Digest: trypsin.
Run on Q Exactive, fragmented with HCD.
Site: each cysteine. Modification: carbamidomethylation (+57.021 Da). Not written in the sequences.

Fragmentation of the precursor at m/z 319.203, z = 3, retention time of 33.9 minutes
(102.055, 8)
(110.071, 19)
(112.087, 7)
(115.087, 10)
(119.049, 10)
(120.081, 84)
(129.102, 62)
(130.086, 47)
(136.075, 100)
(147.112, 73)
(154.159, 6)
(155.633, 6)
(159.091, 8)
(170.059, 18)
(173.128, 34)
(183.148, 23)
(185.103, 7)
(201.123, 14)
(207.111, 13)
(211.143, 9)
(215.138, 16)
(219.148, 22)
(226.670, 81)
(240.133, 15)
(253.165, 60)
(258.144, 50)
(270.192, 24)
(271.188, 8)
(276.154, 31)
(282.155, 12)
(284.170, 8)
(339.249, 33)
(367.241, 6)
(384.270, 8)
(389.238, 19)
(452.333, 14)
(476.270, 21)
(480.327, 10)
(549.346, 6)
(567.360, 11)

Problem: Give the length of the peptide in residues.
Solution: Residues: 8.

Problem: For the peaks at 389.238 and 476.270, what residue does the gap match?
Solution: Difference 87.032, in line with serine (S) (residue mass 87.032).

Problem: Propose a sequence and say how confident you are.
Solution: IRPISLEK
Reliability: high

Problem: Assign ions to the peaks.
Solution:
| m/z | ion |
|---|---|
| 147.112 | y1 |
| 129.102 | y1-H2O |
| 253.165 | b2-NH3 |
| 258.144 | y2-H2O |
| 130.086 | y1-NH3 |
| 339.249 | a3 |
| 276.154 | y2 |
| 270.192 | b2 |
| 476.270 | y4 |
| 389.238 | y3 |
| 452.333 | a4 |
| 567.360 | b5 |
| 480.327 | b4 |
| 102.055 | imm E |
| 112.087 | imm R-NH3 |
| 549.346 | b5-H2O |
| 367.241 | b3 |

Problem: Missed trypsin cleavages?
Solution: No missed cleavages.

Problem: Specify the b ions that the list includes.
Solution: b2, b3, b4 and b5.

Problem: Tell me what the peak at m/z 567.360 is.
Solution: m/z 567.360 is identified as b5, representing the first 5 residues (IRPIS), charge 1+.